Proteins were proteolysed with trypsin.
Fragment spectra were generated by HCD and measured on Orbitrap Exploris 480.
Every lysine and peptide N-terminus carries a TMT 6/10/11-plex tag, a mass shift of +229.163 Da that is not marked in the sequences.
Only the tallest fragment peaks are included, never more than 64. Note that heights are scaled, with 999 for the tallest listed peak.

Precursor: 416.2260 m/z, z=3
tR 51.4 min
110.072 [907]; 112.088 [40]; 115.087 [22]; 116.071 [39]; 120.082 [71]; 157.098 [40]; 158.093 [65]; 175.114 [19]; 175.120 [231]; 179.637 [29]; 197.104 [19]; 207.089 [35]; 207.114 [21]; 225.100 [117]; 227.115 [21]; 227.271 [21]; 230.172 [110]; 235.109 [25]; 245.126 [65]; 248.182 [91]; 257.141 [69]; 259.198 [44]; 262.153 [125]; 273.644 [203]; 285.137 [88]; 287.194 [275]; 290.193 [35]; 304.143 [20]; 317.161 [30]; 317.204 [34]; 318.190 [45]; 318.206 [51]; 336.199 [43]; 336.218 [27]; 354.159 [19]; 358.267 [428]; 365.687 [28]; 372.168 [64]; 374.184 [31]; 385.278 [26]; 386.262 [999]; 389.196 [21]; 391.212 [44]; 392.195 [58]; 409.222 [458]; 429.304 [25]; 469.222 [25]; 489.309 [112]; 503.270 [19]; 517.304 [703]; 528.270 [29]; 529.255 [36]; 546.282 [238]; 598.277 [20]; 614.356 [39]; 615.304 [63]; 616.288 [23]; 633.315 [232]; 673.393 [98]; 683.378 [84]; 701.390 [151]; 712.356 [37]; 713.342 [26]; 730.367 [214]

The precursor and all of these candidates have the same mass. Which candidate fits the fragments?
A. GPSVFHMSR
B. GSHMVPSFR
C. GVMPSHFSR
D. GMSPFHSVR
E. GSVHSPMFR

C
Count of matched b and y ions: 3 for A, 3 for B, 14 for C, 2 for D and 3 for E.

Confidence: very strong
Explained peaks:
immonium H	110.072
immonium R-NH3	112.088
immonium F	120.082
y1-NH3	158.093
y1	175.120
int SH-CO	197.104
int SH-H2O	207.089
int FS-CO	207.114
int SH	225.100
tag ion	230.172
int FS	235.109
y2-NH3	245.126
int HF-CO	257.141
a1	259.198
y2	262.153
y4^2+	273.644
int HF	285.137
b1	287.194
y5^2+	317.161
int SHF-H2O	354.159
a2	358.267
y6^2+	365.687
int SHF	372.168
b2	386.262
y3-H2O	391.212
y3-NH3	392.195
y3	409.222
int PSHF	469.222
a3	489.309
b3	517.304
y4-H2O	528.270
y4-NH3	529.255
y4	546.282
b4	614.356
y5-H2O	615.304
y5-NH3	616.288
y5	633.315
a5	673.393
b5-H2O	683.378
b5	701.390
y6-H2O	712.356
y6-NH3	713.342
y6	730.367